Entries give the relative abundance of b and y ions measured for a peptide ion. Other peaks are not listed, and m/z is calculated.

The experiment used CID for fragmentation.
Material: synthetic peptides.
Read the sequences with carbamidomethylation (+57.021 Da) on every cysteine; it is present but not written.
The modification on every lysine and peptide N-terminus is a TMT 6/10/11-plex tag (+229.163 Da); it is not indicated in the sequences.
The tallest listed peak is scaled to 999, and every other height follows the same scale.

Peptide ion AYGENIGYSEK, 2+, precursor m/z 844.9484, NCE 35
301.2073, int 170 = b(1)+ | 376.2757, int 260 = y(1)+ | 463.2632, int 10 = y(6)++ | 464.2707, int 150 = b(2)+
505.3183, int 80 = y(2)+ | 521.2921, int 80 = b(3)+ | 592.3503, int 310 = y(3)+ | 650.3347, int 370 = b(4)+
755.4137, int 160 = y(4)+ | 764.3776, int 450 = b(5)+ | 812.4351, int 999 = y(5)+ | 877.4617, int 370 = b(6)+
925.5192, int 230 = y(6)+ | 934.4832, int 180 = b(7)+ | 1039.5621, int 420 = y(7)+ | 1097.5465, int 250 = b(8)+
1168.6047, int 90 = y(8)+ | 1184.5785, int 90 = b(9)+ | 1225.6262, int 330 = y(9)+ | 1313.6211, int 280 = b(10)+
1388.6896, int 360 = y(10)+

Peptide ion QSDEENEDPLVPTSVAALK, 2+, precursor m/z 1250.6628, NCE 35
376.2757, int 30 = y(1)+ | 489.3598, int 40 = y(2)+ | 560.3969, int 170 = y(3)+ | 631.4340, int 60 = y(4)+
689.3303, int 40 = b(4)+ | 730.5024, int 20 = y(5)+ | 817.5345, int 30 = y(6)+ | 818.3729, int 80 = b(5)+
918.5822, int 10 = y(7)+ | 932.4159, int 60 = b(6)+ | 1015.6349, int 899 = y(8)+ | 1061.4585, int 120 = b(7)+
1114.7034, int 80 = y(9)+ | 1176.4854, int 999 = b(8)+ | 1227.7874, int 10 = y(10)+ | 1273.5382, int 20 = b(9)+
1324.8402, int 679 = y(11)+ | 1386.6222, int 150 = b(10)+ | 1439.8671, int 60 = y(12)+ | 1485.6907, int 460 = b(11)+
1568.9097, int 10 = y(13)+ | 1682.9526, int 20 = y(14)+ | 1683.7911, int 30 = b(13)+ | 1869.8915, int 10 = b(15)+
1941.0378, int 40 = y(16)+

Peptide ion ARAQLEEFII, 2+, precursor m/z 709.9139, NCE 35
245.1860, int 10 = y(2)+ | 385.2477, int 10 = b(5)++ | 449.7690, int 70 = b(6)++ | 514.2903, int 290 = b(7)++
587.8245, int 999 = b(8)++ | 644.3666, int 629 = b(9)++ | 656.4041, int 20 = b(4)+ | 769.4882, int 20 = b(5)+
898.5308, int 30 = b(6)+ | 1027.5734, int 70 = b(7)+ | 1174.6418, int 130 = b(8)+

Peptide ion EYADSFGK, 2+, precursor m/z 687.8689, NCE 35
359.2128, int 220 = b(1)+ | 376.2757, int 80 = y(1)+ | 433.2972, int 160 = y(2)+ | 522.2761, int 180 = b(2)+
580.3656, int 90 = y(3)+ | 593.3132, int 150 = b(3)+ | 667.3976, int 999 = y(4)+ | 708.3402, int 949 = b(4)+
782.4246, int 190 = y(5)+ | 795.3722, int 60 = b(5)+ | 853.4617, int 180 = y(6)+ | 942.4406, int 80 = b(6)+
999.4621, int 60 = b(7)+ | 1016.5250, int 310 = y(7)+

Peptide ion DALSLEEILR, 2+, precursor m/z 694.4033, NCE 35
288.2030, int 30 = y(2)+ | 330.1898, int 10 = y(5)++ | 345.1971, int 509 = b(1)+ | 401.2871, int 430 = y(3)+
416.2343, int 340 = b(2)+ | 430.2478, int 20 = y(7)++ | 529.3184, int 440 = b(3)+ | 530.3297, int 759 = y(4)+
616.3503, int 320 = b(4)+ | 659.3723, int 100 = y(5)+ | 729.4344, int 290 = b(5)+ | 772.4564, int 140 = y(6)+
858.4770, int 709 = b(6)+ | 859.4883, int 659 = y(7)+ | 972.5724, int 300 = y(8)+ | 987.5196, int 999 = b(7)+
1043.6095, int 589 = y(9)+ | 1100.6036, int 420 = b(8)+ | 1213.6877, int 300 = b(9)+

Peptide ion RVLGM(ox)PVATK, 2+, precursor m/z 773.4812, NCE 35
376.2757, int 719 = y(1)+ | 386.2713, int 420 = b(1)+ | 450.2704, int 10 = b(6)++ | 477.3234, int 460 = y(2)+
485.3397, int 200 = b(2)+ | 499.8046, int 50 = b(7)++ | 531.3149, int 20 = y(8)++ | 535.3231, int 60 = b(8)++
548.3605, int 559 = y(3)+ | 585.8469, int 50 = b(9)++ | 598.4238, int 250 = b(3)+ | 647.4290, int 40 = y(4)+
655.4453, int 230 = b(4)+ | 744.4817, int 999 = y(5)+ | 802.4807, int 360 = b(5)+ | 891.5171, int 70 = y(6)+
899.5334, int 20 = b(6)+ | 948.5386, int 140 = y(7)+ | 998.6019, int 350 = b(7)+ | 1061.6227, int 130 = y(8)+
1069.6389, int 260 = b(8)+ | 1160.6910, int 240 = y(9)+ | 1170.6866, int 290 = b(9)+

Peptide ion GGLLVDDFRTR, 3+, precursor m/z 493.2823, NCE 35
175.1190, int 20 = y(1)+ | 276.1666, int 40 = y(2)+ | 287.1917, int 20 = b(1)+ | 290.1717, int 999 = y(4)++
347.6852, int 360 = y(5)++ | 405.1987, int 20 = y(6)++ | 454.7329, int 10 = y(7)++ | 457.2972, int 70 = b(3)+
570.3813, int 120 = b(4)+ | 579.3362, int 10 = y(4)+ | 601.8402, int 30 = b(9)++ | 652.3640, int 40 = b(10)++
669.4497, int 30 = b(5)+ | 784.4766, int 160 = b(6)+ | 899.5035, int 240 = b(7)+

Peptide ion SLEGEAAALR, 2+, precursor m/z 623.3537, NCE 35
175.1190, int 50 = y(1)+ | 288.2030, int 50 = y(2)+ | 317.2022, int 310 = b(1)+ | 359.2401, int 70 = y(3)+
430.2773, int 40 = y(4)+ | 430.2863, int 340 = b(2)+ | 501.3144, int 959 = y(5)+ | 559.3289, int 839 = b(3)+
616.3503, int 100 = b(4)+ | 630.3569, int 40 = y(6)+ | 687.3784, int 919 = y(7)+ | 745.3929, int 989 = b(5)+
816.4301, int 879 = b(6)+ | 887.4672, int 549 = b(7)+ | 929.5051, int 420 = y(9)+ | 958.5043, int 999 = b(8)+
1071.5884, int 509 = b(9)+

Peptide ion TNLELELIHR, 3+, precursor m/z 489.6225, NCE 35
156.5926, int 10 = y(2)++ | 175.1190, int 120 = y(1)+ | 213.1346, int 30 = y(3)++ | 269.6766, int 110 = y(4)++
312.1779, int 370 = y(2)+ | 331.2179, int 20 = b(1)+ | 334.1979, int 100 = y(5)++ | 390.7400, int 340 = y(6)++
425.2619, int 729 = y(3)+ | 445.2608, int 320 = b(2)+ | 455.2613, int 40 = y(7)++ | 511.8033, int 10 = y(8)++
538.3460, int 699 = y(4)+ | 558.3448, int 509 = b(3)+ | 646.8742, int 190 = b(9)++ | 667.3886, int 619 = y(5)+
687.3875, int 999 = b(4)+ | 780.4727, int 340 = y(6)+ | 800.4716, int 230 = b(5)+ | 909.5153, int 30 = y(7)+
929.5141, int 250 = b(6)+ | 1042.5981, int 60 = b(7)+ | 1155.6823, int 30 = b(8)+

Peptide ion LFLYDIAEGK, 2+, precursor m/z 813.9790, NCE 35
343.2543, int 280 = b(1)+ | 376.2757, int 60 = y(1)+ | 433.2972, int 539 = y(2)+ | 490.3227, int 420 = b(2)+
562.3398, int 230 = y(3)+ | 603.4067, int 430 = b(3)+ | 633.3769, int 460 = y(4)+ | 746.4610, int 879 = y(5)+
766.4701, int 250 = b(4)+ | 861.4879, int 330 = y(6)+ | 881.4970, int 999 = b(5)+ | 994.5811, int 270 = b(6)+
1024.5513, int 470 = y(7)+ | 1065.6182, int 180 = b(7)+ | 1137.6353, int 270 = y(8)+ | 1194.6608, int 280 = b(8)+
1251.6823, int 50 = b(9)+ | 1284.7037, int 340 = y(9)+

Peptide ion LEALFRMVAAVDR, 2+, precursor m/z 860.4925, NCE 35
315.6821, int 20 = y(6)++ | 343.2543, int 50 = b(1)+ | 460.2514, int 10 = y(4)+ | 472.2969, int 90 = b(2)+
531.2885, int 40 = y(5)+ | 543.3340, int 50 = b(3)+ | 545.8177, int 20 = b(7)++ | 589.3292, int 20 = y(10)++
595.3519, int 40 = b(8)++ | 624.8477, int 240 = y(11)++ | 630.3569, int 50 = y(6)+ | 656.4180, int 70 = b(4)+
666.3890, int 100 = b(10)++ | 689.3690, int 30 = y(12)++ | 715.9232, int 100 = b(11)++ | 761.3975, int 80 = y(7)+
773.4366, int 999 = b(12)++ | 803.4865, int 70 = b(5)+ | 917.4985, int 30 = y(8)+ | 959.5876, int 40 = b(6)+
1090.6281, int 10 = b(7)+ | 1189.6964, int 30 = b(8)+ | 1248.6881, int 30 = y(11)+ | 1260.7335, int 30 = b(9)+
1331.7708, int 20 = b(10)+ | 1377.7307, int 10 = y(12)+ | 1430.8391, int 30 = b(11)+ | 1545.8661, int 609 = b(12)+

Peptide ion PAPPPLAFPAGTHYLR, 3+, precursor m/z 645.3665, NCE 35
288.2030, int 20 = y(2)+ | 294.6663, int 10 = y(4)++ | 373.7008, int 20 = y(6)++ | 398.2601, int 212 = b(2)+
409.2194, int 40 = y(7)++ | 451.2664, int 50 = y(3)+ | 457.7458, int 999 = y(8)++ | 495.3128, int 81 = b(3)+
531.2800, int 394 = y(9)++ | 566.7985, int 111 = y(10)++ | 588.3253, int 182 = y(4)+ | 592.3656, int 71 = b(4)+
623.3406, int 192 = y(11)++ | 671.8669, int 50 = y(12)++ | 689.3729, int 81 = y(5)+ | 720.3933, int 40 = y(13)++
742.4166, int 40 = b(13)++ | 746.3944, int 202 = y(6)+ | 768.9197, int 71 = y(14)++ | 802.5024, int 242 = b(6)+
804.4383, int 40 = y(15)++ | 817.4315, int 202 = y(7)+ | 823.9482, int 61 = b(14)++ | 873.5396, int 474 = b(7)+
880.4903, int 182 = b(15)++ | 914.4843, int 908 = y(8)+ | 1020.6080, int 373 = b(8)+ | 1061.5527, int 101 = y(9)+
1117.6608, int 10 = b(9)+ | 1132.5898, int 111 = y(10)+ | 1245.7194, int 10 = b(11)+ | 1342.7267, int 10 = y(12)+

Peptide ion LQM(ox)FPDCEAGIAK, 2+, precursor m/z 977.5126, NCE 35
343.2543, int 150 = b(1)+ | 376.2757, int 220 = y(1)+ | 447.3128, int 320 = y(2)+ | 471.3128, int 330 = b(2)+
560.3969, int 60 = y(3)+ | 595.3079, int 20 = y(9)++ | 617.4184, int 220 = y(4)+ | 618.3483, int 190 = b(3)+
668.8420, int 20 = y(10)++ | 688.4555, int 340 = y(5)+ | 765.4167, int 300 = b(4)+ | 806.3890, int 20 = y(12)++
817.4981, int 80 = y(6)+ | 862.4694, int 20 = b(5)+ | 977.4964, int 200 = b(6)+ | 1092.5557, int 70 = y(8)+
1137.5270, int 30 = b(7)+ | 1189.6084, int 999 = y(9)+ | 1266.5696, int 120 = b(8)+ | 1336.6769, int 270 = y(10)+
1337.6067, int 210 = b(9)+ | 1394.6282, int 50 = b(10)+ | 1483.7123, int 80 = y(11)+ | 1507.7123, int 140 = b(11)+
1578.7494, int 120 = b(12)+ | 1611.7709, int 40 = y(12)+

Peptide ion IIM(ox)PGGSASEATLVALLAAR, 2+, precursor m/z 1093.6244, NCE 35
343.2543, int 170 = b(1)+ | 430.2773, int 30 = y(4)+ | 456.3383, int 340 = b(2)+ | 543.3613, int 40 = y(5)+
603.3737, int 280 = b(3)+ | 614.3984, int 90 = y(6)+ | 686.8934, int 10 = y(14)++ | 713.4669, int 60 = y(7)+
757.4479, int 20 = b(5)+ | 792.4412, int 120 = y(17)++ | 814.4694, int 30 = b(6)+ | 826.5509, int 30 = y(8)+
901.5015, int 40 = b(7)+ | 927.5986, int 50 = y(9)+ | 972.5386, int 30 = b(8)+ | 998.6357, int 250 = y(10)+
1059.5706, int 20 = b(9)+ | 1127.6783, int 50 = y(11)+ | 1188.6132, int 50 = b(10)+ | 1214.7103, int 130 = y(12)+
1259.6503, int 20 = b(11)+ | 1285.7474, int 100 = y(13)+ | 1360.6980, int 10 = b(12)+ | 1372.7794, int 70 = y(14)+
1429.8009, int 100 = y(15)+ | 1473.7821, int 20 = b(13)+ | 1486.8224, int 70 = y(16)+ | 1572.8505, int 30 = b(14)+
1583.8751, int 999 = y(17)+ | 1643.8876, int 30 = b(15)+ | 1730.9105, int 130 = y(18)+ | 1756.9717, int 10 = b(16)+
1843.9946, int 120 = y(19)+ | 1870.0557, int 20 = b(17)+ | 1941.0928, int 10 = b(18)+